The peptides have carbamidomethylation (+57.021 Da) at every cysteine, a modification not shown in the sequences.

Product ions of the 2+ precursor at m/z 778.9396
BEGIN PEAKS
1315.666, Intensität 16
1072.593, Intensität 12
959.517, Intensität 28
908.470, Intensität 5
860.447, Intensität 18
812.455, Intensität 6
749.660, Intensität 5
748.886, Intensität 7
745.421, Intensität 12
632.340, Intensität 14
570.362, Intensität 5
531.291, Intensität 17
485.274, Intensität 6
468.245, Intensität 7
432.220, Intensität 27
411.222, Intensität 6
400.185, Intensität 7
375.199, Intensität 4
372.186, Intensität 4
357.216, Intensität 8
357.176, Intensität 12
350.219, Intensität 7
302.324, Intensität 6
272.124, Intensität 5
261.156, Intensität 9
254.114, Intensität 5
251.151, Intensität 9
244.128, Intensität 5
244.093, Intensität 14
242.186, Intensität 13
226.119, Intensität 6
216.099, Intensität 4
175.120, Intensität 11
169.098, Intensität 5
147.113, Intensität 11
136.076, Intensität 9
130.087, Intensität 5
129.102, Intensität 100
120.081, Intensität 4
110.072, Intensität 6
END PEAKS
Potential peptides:
#1 LKDQIVDLTVGNNK: almost certain
Theoretical neutral mass: 1555.8570 Da
Matched intensity: 73%
Protein's organism: Homo sapiens
Matched peaks:
y1-H2O: 129.102
y1-NH3: 130.087
y1: 147.113
int. DQ-CO: 216.099
b2: 242.186
int. DQ: 244.093
y2-NH3: 244.128
y2: 261.156
int. DQI: 357.176
b3: 357.216
int. KDQ: 372.186
y3: 375.199
y4: 432.220
b4-NH3: 468.245
b4: 485.274
y5: 531.291
y6: 632.340
y7: 745.421
b7: 812.455
y8: 860.447
y9: 959.517
y10: 1072.593

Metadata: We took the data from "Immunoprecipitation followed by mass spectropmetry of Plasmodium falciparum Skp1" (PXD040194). Source organism: Plasmodium falciparum 3D7. The proteins underwent trypsin digestion. Peptides were fragmented with HCD and the spectra were recorded on Q Exactive HF.